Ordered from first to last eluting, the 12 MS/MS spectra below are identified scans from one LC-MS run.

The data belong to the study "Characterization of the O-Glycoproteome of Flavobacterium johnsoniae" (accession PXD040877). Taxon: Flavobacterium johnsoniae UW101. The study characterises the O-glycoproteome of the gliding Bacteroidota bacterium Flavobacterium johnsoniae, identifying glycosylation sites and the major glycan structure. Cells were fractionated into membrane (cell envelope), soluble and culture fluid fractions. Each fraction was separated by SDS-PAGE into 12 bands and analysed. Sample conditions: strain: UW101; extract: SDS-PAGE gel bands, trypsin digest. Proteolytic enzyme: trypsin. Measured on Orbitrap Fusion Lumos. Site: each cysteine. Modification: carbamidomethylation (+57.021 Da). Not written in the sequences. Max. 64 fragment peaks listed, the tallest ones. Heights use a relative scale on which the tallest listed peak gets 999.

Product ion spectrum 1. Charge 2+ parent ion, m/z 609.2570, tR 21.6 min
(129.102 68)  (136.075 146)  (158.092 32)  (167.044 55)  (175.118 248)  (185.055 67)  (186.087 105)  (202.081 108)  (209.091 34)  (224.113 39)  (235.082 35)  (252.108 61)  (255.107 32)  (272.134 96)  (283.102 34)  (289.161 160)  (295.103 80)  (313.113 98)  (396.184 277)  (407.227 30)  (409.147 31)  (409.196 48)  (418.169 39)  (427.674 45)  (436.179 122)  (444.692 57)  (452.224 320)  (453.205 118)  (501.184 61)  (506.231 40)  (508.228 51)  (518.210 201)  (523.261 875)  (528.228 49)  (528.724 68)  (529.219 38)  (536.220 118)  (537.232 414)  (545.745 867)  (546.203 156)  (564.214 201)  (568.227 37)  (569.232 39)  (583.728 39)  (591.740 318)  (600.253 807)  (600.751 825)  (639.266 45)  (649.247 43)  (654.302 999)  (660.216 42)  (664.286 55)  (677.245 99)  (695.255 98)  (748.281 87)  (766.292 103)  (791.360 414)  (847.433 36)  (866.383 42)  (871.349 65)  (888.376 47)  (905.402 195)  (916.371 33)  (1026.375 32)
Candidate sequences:
- [Gln->pyro-Glu]-QGQNH[Oxidation]MAYNR [0.95]
What each peak is:
(129.102 68) [n/a]  (136.075 146) [imm. Y]  (158.092 32) [y1-NH3]  (167.044 55) [n/a]  (175.118 248) [y1]  (185.055 67) [n/a]  (186.087 105) [GQ internal]  (202.081 108) [n/a]  (209.091 34) [n/a]  (224.113 39) [n/a]  (235.082 35) [n/a]  (252.108 61) [n/a]  (255.107 32) [n/a]  (272.134 96) [y2-NH3]  (283.102 34) [n/a]  (289.161 160) [y2]  (295.103 80) [n/a]  (313.113 98) [n/a]  (396.184 277) [n/a]  (407.227 30) [n/a]  (409.147 31) [n/a]  (409.196 48) [n/a]  (418.169 39) [n/a]  (427.674 45) [n/a]  (436.179 122) [n/a]  (444.692 57) [n/a]  (452.224 320) [y3]  (453.205 118) [n/a]  (501.184 61) [n/a]  (506.231 40) [y4-NH3]  (508.228 51) [n/a]  (518.210 201) [n/a]  (523.261 875) [y4]  (528.228 49) [n/a]  (528.724 68) [n/a]  (529.219 38) [n/a]  (536.220 118) [a5]  (537.232 414) [n/a]  (545.745 867) [n/a]  (546.203 156) [b5-H2O]  (564.214 201) [b5]  (568.227 37) [n/a]  (569.232 39) [n/a]  (583.728 39) [n/a]  (591.740 318) [n/a]  (600.253 807) [parent-H2O^2]  (600.751 825) [parent-H2O^2 M+1]  (639.266 45) [n/a]  (649.247 43) [n/a]  (654.302 999) [y5]  (660.216 42) [n/a]  (664.286 55) [n/a]  (677.245 99) [b6-H2O]  (695.255 98) [b6]  (748.281 87) [b7-H2O]  (766.292 103) [b7]  (791.360 414) [n/a]  (847.433 36) [n/a]  (866.383 42) [n/a]  (871.349 65) [n/a]  (888.376 47) [n/a]  (905.402 195) [n/a]  (916.371 33) [n/a]  (1026.375 32) [b9-NH3]

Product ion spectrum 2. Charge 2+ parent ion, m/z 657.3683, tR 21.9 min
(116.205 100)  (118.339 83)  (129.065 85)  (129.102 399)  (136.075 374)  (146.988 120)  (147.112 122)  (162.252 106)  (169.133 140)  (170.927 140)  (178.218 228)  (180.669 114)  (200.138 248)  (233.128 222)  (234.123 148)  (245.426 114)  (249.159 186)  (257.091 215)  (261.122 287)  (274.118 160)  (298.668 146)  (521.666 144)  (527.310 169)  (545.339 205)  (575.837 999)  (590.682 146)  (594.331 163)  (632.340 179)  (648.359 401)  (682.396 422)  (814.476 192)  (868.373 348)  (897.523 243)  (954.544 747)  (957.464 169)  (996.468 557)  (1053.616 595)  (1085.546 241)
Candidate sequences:
- YPVGSKHTGIVR [0.99]
What each peak is:
(116.205 100) [n/a]  (118.339 83) [n/a]  (129.065 85) [n/a]  (129.102 399) [n/a]  (136.075 374) [imm. Y]  (146.988 120) [n/a]  (147.112 122) [n/a]  (162.252 106) [n/a]  (169.133 140) [n/a]  (170.927 140) [n/a]  (178.218 228) [n/a]  (180.669 114) [n/a]  (200.138 248) [n/a]  (233.128 222) [a2]  (234.123 148) [n/a]  (245.426 114) [n/a]  (249.159 186) [n/a]  (257.091 215) [n/a]  (261.122 287) [b2]  (274.118 160) [n/a]  (298.668 146) [n/a]  (521.666 144) [n/a]  (527.310 169) [y10^2]  (545.339 205) [y5]  (575.837 999) [y11^2]  (590.682 146) [n/a]  (594.331 163) [n/a]  (632.340 179) [b6]  (648.359 401) [parent-H2O^2]  (682.396 422) [y6]  (814.476 192) [n/a]  (868.373 348) [n/a]  (897.523 243) [y8]  (954.544 747) [y9]  (957.464 169) [n/a]  (996.468 557) [n/a]  (1053.616 595) [y10]  (1085.546 241) [n/a]

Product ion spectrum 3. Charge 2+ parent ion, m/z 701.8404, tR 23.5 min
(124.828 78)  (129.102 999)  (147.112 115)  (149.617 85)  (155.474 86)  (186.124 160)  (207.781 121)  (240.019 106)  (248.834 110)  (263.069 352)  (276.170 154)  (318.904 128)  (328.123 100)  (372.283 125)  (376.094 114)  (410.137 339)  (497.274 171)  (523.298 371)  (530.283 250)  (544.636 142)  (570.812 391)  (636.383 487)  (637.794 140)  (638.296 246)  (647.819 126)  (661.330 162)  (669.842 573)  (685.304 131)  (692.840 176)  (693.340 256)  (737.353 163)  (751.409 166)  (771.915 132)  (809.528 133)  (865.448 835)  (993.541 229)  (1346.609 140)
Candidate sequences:
- M[Oxidation]DFKNDIGYRK [0.99]
What each peak is:
(124.828 78) [n/a]  (129.102 999) [y1-H2O]  (147.112 115) [y1]  (149.617 85) [n/a]  (155.474 86) [n/a]  (186.124 160) [n/a]  (207.781 121) [n/a]  (240.019 106) [n/a]  (248.834 110) [n/a]  (263.069 352) [b2]  (276.170 154) [FK internal]  (318.904 128) [n/a]  (328.123 100) [n/a]  (372.283 125) [n/a]  (376.094 114) [n/a]  (410.137 339) [b3]  (497.274 171) [y8^2]  (523.298 371) [y4]  (530.283 250) [n/a]  (544.636 142) [n/a]  (570.812 391) [y9^2]  (636.383 487) [y5]  (637.794 140) [n/a]  (638.296 246) [n/a]  (647.819 126) [n/a]  (661.330 162) [n/a]  (669.842 573) [parent-CH4SO^2]  (685.304 131) [n/a]  (692.840 176) [parent-H2O^2]  (693.340 256) [parent-H2O^2 M+1]  (737.353 163) [n/a]  (751.409 166) [y6]  (771.915 132) [n/a]  (809.528 133) [n/a]  (865.448 835) [y7]  (993.541 229) [y8]  (1346.609 140) [n/a]

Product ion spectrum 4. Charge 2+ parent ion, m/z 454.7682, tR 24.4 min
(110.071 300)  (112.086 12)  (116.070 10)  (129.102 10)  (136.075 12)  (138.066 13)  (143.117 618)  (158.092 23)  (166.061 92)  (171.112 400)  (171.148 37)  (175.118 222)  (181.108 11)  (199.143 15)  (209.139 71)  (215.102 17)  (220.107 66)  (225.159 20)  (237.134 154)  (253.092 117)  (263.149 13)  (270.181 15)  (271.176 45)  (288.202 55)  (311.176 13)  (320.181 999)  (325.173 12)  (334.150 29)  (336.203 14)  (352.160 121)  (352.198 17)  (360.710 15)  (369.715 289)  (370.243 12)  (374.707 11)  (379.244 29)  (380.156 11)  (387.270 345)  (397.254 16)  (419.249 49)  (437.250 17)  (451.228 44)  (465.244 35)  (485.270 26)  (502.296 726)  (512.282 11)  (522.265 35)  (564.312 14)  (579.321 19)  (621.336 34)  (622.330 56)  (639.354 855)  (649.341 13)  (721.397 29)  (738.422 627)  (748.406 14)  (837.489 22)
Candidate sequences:
- AVVHDVLR [0.99]
What each peak is:
(110.071 300) [imm. H]  (112.086 12) [imm. R-NH3]  (116.070 10) [n/a]  (129.102 10) [n/a]  (136.075 12) [n/a]  (138.066 13) [n/a]  (143.117 618) [a2]  (158.092 23) [y1-NH3]  (166.061 92) [n/a]  (171.112 400) [b2]  (171.148 37) [VV-CO internal]  (175.118 222) [y1]  (181.108 11) [n/a]  (199.143 15) [VV internal]  (209.139 71) [VH-CO internal]  (215.102 17) [DV internal]  (220.107 66) [n/a]  (225.159 20) [n/a]  (237.134 154) [VH internal]  (253.092 117) [HD internal]  (263.149 13) [n/a]  (270.181 15) [b3]  (271.176 45) [y2-NH3]  (288.202 55) [y2]  (311.176 13) [n/a]  (320.181 999) [y5^2]  (325.173 12) [n/a]  (334.150 29) [n/a]  (336.203 14) [VVH internal]  (352.160 121) [VHD internal]  (352.198 17) [n/a]  (360.710 15) [y6-H2O^2]  (369.715 289) [y6^2]  (370.243 12) [y3-NH3]  (374.707 11) [n/a]  (379.244 29) [n/a]  (380.156 11) [n/a]  (387.270 345) [y3]  (397.254 16) [n/a]  (419.249 49) [y7^2]  (437.250 17) [n/a]  (451.228 44) [VVHD internal]  (465.244 35) [HDVL internal]  (485.270 26) [y4-NH3]  (502.296 726) [y4]  (512.282 11) [n/a]  (522.265 35) [b5]  (564.312 14) [n/a]  (579.321 19) [n/a]  (621.336 34) [b6]  (622.330 56) [y5-NH3]  (639.354 855) [y5]  (649.341 13) [n/a]  (721.397 29) [y6-NH3]  (738.422 627) [y6]  (748.406 14) [n/a]  (837.489 22) [y7]

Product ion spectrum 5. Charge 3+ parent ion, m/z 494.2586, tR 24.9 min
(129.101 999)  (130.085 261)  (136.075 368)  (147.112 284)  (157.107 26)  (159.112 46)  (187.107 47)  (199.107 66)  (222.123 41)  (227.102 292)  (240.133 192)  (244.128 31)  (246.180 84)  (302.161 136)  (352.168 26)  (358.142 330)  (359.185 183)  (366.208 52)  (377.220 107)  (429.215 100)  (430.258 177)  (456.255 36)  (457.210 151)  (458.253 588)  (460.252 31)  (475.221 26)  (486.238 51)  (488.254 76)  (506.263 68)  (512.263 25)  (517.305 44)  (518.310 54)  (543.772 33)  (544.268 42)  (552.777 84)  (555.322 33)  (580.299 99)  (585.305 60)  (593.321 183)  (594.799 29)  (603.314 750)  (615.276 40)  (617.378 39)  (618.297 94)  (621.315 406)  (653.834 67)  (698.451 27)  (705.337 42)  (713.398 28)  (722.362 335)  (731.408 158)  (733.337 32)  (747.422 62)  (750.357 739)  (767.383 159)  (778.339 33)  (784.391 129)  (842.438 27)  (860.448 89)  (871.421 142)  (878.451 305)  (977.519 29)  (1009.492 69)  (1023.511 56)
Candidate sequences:
- RMAVYEKPEMVK [0.99]
What each peak is:
(129.101 999) [y1-H2O]  (130.085 261) [y1-NH3]  (136.075 368) [imm. Y]  (147.112 284) [y1]  (157.107 26) [n/a]  (159.112 46) [n/a]  (187.107 47) [n/a]  (199.107 66) [PE-CO internal]  (222.123 41) [n/a]  (227.102 292) [PE internal]  (240.133 192) [n/a]  (244.128 31) [n/a]  (246.180 84) [y2]  (302.161 136) [y5^2]  (352.168 26) [n/a]  (358.142 330) [PEM internal]  (359.185 183) [b3]  (366.208 52) [y6^2]  (377.220 107) [y3]  (429.215 100) [n/a]  (430.258 177) [a4]  (456.255 36) [n/a]  (457.210 151) [PEMV internal]  (458.253 588) [b4]  (460.252 31) [n/a]  (475.221 26) [n/a]  (486.238 51) [KPEM internal]  (488.254 76) [b8^2]  (506.263 68) [y4]  (512.263 25) [y8^2]  (517.305 44) [n/a]  (518.310 54) [n/a]  (543.772 33) [b9-H2O^2]  (544.268 42) [b9-NH3^2]  (552.777 84) [b9^2]  (555.322 33) [n/a]  (580.299 99) [n/a]  (585.305 60) [y5-H2O]  (593.321 183) [a5]  (594.799 29) [n/a]  (603.314 750) [y5]  (615.276 40) [n/a]  (617.378 39) [n/a]  (618.297 94) [b10^2]  (621.315 406) [b5]  (653.834 67) [y11-H2O^2]  (698.451 27) [n/a]  (705.337 42) [n/a]  (713.398 28) [y6-H2O]  (722.362 335) [a6]  (731.408 158) [y6]  (733.337 32) [b6-NH3]  (747.422 62) [n/a]  (750.357 739) [b6]  (767.383 159) [n/a]  (778.339 33) [n/a]  (784.391 129) [n/a]  (842.438 27) [y7-H2O]  (860.448 89) [y7]  (871.421 142) [n/a]  (878.451 305) [b7]  (977.519 29) [n/a]  (1009.492 69) [n/a]  (1023.511 56) [y8]

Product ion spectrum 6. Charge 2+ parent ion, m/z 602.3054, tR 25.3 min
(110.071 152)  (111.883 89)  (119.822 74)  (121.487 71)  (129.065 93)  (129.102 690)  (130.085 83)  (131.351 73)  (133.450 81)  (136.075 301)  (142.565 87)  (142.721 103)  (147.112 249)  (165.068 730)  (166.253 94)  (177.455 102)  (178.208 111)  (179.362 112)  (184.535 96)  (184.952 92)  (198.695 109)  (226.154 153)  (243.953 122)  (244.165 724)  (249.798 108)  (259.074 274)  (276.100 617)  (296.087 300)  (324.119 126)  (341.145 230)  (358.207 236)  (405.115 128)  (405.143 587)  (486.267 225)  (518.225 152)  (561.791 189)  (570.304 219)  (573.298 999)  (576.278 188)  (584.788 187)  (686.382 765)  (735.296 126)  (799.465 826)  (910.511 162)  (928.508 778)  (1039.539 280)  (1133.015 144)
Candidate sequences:
- M[Oxidation]QELLSQNPK [0.99]
What each peak is:
(110.071 152) [n/a]  (111.883 89) [n/a]  (119.822 74) [n/a]  (121.487 71) [n/a]  (129.065 93) [n/a]  (129.102 690) [y1-H2O]  (130.085 83) [y1-NH3]  (131.351 73) [n/a]  (133.450 81) [n/a]  (136.075 301) [n/a]  (142.565 87) [n/a]  (142.721 103) [n/a]  (147.112 249) [y1]  (165.068 730) [n/a]  (166.253 94) [n/a]  (177.455 102) [n/a]  (178.208 111) [n/a]  (179.362 112) [n/a]  (184.535 96) [n/a]  (184.952 92) [n/a]  (198.695 109) [n/a]  (226.154 153) [y2-H2O]  (243.953 122) [n/a]  (244.165 724) [y2]  (249.798 108) [n/a]  (259.074 274) [b2-NH3]  (276.100 617) [b2]  (296.087 300) [n/a]  (324.119 126) [n/a]  (341.145 230) [b3-CH4SO]  (358.207 236) [y3]  (405.115 128) [n/a]  (405.143 587) [b3]  (486.267 225) [y4]  (518.225 152) [b4]  (561.791 189) [n/a]  (570.304 219) [parent-CH4SO^2]  (573.298 999) [y5]  (576.278 188) [n/a]  (584.788 187) [n/a]  (686.382 765) [y6]  (735.296 126) [n/a]  (799.465 826) [y7]  (910.511 162) [n/a]  (928.508 778) [y8]  (1039.539 280) [y9-NH3]  (1133.015 144) [n/a]

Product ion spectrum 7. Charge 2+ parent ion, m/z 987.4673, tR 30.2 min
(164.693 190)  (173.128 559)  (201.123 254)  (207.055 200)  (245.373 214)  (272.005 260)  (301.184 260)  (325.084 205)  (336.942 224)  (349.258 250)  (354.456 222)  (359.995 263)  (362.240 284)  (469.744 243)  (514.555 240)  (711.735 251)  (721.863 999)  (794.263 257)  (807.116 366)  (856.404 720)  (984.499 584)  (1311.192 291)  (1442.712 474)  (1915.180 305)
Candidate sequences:
- SLESDPDFVKSYEDSKK [0.90]
What each peak is:
(164.693 190) [n/a]  (173.128 559) [a2]  (201.123 254) [b2]  (207.055 200) [n/a]  (245.373 214) [n/a]  (272.005 260) [n/a]  (301.184 260) [n/a]  (325.084 205) [n/a]  (336.942 224) [n/a]  (349.258 250) [n/a]  (354.456 222) [n/a]  (359.995 263) [n/a]  (362.240 284) [y3]  (469.744 243) [n/a]  (514.555 240) [n/a]  (711.735 251) [n/a]  (721.863 999) [y12^2]  (794.263 257) [n/a]  (807.116 366) [n/a]  (856.404 720) [y7]  (984.499 584) [y8]  (1311.192 291) [n/a]  (1442.712 474) [y12]  (1915.180 305) [n/a]

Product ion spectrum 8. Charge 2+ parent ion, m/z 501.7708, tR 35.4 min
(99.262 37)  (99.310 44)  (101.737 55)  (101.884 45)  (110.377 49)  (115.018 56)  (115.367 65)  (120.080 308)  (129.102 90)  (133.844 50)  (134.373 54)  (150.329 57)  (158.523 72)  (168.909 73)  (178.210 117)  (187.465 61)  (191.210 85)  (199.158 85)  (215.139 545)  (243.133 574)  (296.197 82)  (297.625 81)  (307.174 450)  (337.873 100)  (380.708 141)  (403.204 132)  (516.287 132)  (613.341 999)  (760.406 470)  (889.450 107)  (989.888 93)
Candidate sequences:
- LEFPLNNR [0.99]
What each peak is:
(99.262 37) [n/a]  (99.310 44) [n/a]  (101.737 55) [n/a]  (101.884 45) [n/a]  (110.377 49) [n/a]  (115.018 56) [n/a]  (115.367 65) [n/a]  (120.080 308) [imm. F]  (129.102 90) [n/a]  (133.844 50) [n/a]  (134.373 54) [n/a]  (150.329 57) [n/a]  (158.523 72) [n/a]  (168.909 73) [n/a]  (178.210 117) [n/a]  (187.465 61) [n/a]  (191.210 85) [n/a]  (199.158 85) [n/a]  (215.139 545) [a2]  (243.133 574) [b2]  (296.197 82) [n/a]  (297.625 81) [n/a]  (307.174 450) [y5^2]  (337.873 100) [n/a]  (380.708 141) [y6^2]  (403.204 132) [y3]  (516.287 132) [y4]  (613.341 999) [y5]  (760.406 470) [y6]  (889.450 107) [y7]  (989.888 93) [n/a]

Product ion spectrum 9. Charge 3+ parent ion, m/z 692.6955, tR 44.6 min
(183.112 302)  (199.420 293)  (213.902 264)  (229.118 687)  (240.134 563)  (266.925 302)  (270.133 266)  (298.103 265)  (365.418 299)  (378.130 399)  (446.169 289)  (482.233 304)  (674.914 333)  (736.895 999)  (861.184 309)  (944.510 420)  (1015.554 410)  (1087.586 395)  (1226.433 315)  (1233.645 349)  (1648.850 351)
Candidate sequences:
- IDFDIPAAFAAEAQKNQVK [0.90]
What each peak is:
(183.112 302) [n/a]  (199.420 293) [n/a]  (213.902 264) [n/a]  (229.118 687) [b2]  (240.134 563) [PAA internal]  (266.925 302) [n/a]  (270.133 266) [n/a]  (298.103 265) [n/a]  (365.418 299) [n/a]  (378.130 399) [DFD internal]  (446.169 289) [n/a]  (482.233 304) [n/a]  (674.914 333) [n/a]  (736.895 999) [y14^2]  (861.184 309) [n/a]  (944.510 420) [y8]  (1015.554 410) [y9]  (1087.586 395) [n/a]  (1226.433 315) [n/a]  (1233.645 349) [y11]  (1648.850 351) [n/a]

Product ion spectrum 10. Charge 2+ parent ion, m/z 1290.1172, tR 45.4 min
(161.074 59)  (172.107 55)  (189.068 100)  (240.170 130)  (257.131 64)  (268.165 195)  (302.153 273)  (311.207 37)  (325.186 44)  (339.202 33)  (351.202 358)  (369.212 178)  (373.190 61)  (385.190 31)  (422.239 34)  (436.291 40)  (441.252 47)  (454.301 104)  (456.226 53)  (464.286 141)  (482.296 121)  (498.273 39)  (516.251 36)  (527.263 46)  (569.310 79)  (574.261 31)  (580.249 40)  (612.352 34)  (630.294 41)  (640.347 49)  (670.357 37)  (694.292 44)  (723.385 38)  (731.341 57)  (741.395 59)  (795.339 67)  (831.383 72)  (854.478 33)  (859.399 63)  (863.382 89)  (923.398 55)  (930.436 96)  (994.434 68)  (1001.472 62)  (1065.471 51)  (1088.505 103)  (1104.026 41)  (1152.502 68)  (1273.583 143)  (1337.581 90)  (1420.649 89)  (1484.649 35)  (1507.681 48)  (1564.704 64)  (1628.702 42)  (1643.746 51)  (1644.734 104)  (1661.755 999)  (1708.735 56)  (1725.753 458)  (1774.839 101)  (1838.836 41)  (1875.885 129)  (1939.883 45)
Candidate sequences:
- GMLAPGITLPGSFGQSAAQTNSGNM[Oxidation]R [0.99]
What each peak is:
(161.074 59) [a2]  (172.107 55) [n/a]  (189.068 100) [b2]  (240.170 130) [n/a]  (257.131 64) [n/a]  (268.165 195) [PGI internal]  (302.153 273) [b3]  (311.207 37) [n/a]  (325.186 44) [n/a]  (339.202 33) [LAPG internal]  (351.202 358) [n/a]  (369.212 178) [PGIT internal]  (373.190 61) [b4]  (385.190 31) [n/a]  (422.239 34) [n/a]  (436.291 40) [n/a]  (441.252 47) [n/a]  (454.301 104) [n/a]  (456.226 53) [n/a]  (464.286 141) [n/a]  (482.296 121) [PGITL internal]  (498.273 39) [n/a]  (516.251 36) [y5-CH4SO]  (527.263 46) [b6]  (569.310 79) [n/a]  (574.261 31) [PGSFGQ internal]  (580.249 40) [y5]  (612.352 34) [a7]  (630.294 41) [y6-CH4SO]  (640.347 49) [b7]  (670.357 37) [n/a]  (694.292 44) [y6]  (723.385 38) [b8-H2O]  (731.341 57) [y7-CH4SO]  (741.395 59) [b8]  (795.339 67) [y7]  (831.383 72) [y17-CH4SO^2]  (854.478 33) [b9]  (859.399 63) [y8-CH4SO]  (863.382 89) [y17^2]  (923.398 55) [y8]  (930.436 96) [y9-CH4SO]  (994.434 68) [y9]  (1001.472 62) [y10-CH4SO]  (1065.471 51) [y10]  (1088.505 103) [y11-CH4SO]  (1104.026 41) [y22^2]  (1152.502 68) [y11]  (1273.583 143) [y13-CH4SO]  (1337.581 90) [y13]  (1420.649 89) [y14-CH4SO]  (1484.649 35) [y14]  (1507.681 48) [y15-CH4SO]  (1564.704 64) [y16-CH4SO]  (1628.702 42) [y16]  (1643.746 51) [n/a]  (1644.734 104) [n/a]  (1661.755 999) [y17-CH4SO]  (1708.735 56) [y17-NH3]  (1725.753 458) [y17]  (1774.839 101) [y18-CH4SO]  (1838.836 41) [y18]  (1875.885 129) [y19-CH4SO]  (1939.883 45) [y19]

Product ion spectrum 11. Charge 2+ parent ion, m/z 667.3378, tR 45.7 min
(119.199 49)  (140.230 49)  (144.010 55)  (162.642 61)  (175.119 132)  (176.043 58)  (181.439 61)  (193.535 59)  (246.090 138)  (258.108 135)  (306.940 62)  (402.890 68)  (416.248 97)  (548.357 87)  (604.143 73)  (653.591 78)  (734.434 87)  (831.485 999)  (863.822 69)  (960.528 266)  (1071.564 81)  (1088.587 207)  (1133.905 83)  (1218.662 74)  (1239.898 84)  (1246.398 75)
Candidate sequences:
- MNQEPWLFLR [0.99]
What each peak is:
(119.199 49) [n/a]  (140.230 49) [n/a]  (144.010 55) [n/a]  (162.642 61) [n/a]  (175.119 132) [y1]  (176.043 58) [n/a]  (181.439 61) [n/a]  (193.535 59) [n/a]  (246.090 138) [b2]  (258.108 135) [QE internal]  (306.940 62) [n/a]  (402.890 68) [n/a]  (416.248 97) [y6^2]  (548.357 87) [y4]  (604.143 73) [n/a]  (653.591 78) [n/a]  (734.434 87) [y5]  (831.485 999) [y6]  (863.822 69) [n/a]  (960.528 266) [y7]  (1071.564 81) [y8-NH3]  (1088.587 207) [y8]  (1133.905 83) [n/a]  (1218.662 74) [n/a]  (1239.898 84) [n/a]  (1246.398 75) [n/a]

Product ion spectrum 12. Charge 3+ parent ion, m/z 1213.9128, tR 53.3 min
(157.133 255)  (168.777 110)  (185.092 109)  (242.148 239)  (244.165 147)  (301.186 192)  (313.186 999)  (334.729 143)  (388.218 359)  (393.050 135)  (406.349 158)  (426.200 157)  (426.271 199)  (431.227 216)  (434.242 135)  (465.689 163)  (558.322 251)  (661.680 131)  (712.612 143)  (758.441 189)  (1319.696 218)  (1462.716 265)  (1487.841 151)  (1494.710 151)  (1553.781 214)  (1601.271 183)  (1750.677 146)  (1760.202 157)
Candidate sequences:
- ALQLYPDVNSM[Oxidation]M[Oxidation]DGDYKIAYDFADISIAVSGPK [0.90]
What each peak is:
(157.133 255) [a2]  (168.777 110) [n/a]  (185.092 109) [n/a]  (242.148 239) [LQ internal]  (244.165 147) [y2]  (301.186 192) [y3]  (313.186 999) [b3]  (334.729 143) [n/a]  (388.218 359) [y4]  (393.050 135) [n/a]  (406.349 158) [n/a]  (426.200 157) [PDVN internal]  (426.271 199) [b4]  (431.227 216) [n/a]  (434.242 135) [n/a]  (465.689 163) [n/a]  (558.322 251) [y6]  (661.680 131) [n/a]  (712.612 143) [n/a]  (758.441 189) [y8]  (1319.696 218) [y13]  (1462.716 265) [n/a]  (1487.841 151) [n/a]  (1494.710 151) [n/a]  (1553.781 214) [y15]  (1601.271 183) [n/a]  (1750.677 146) [n/a]  (1760.202 157) [n/a]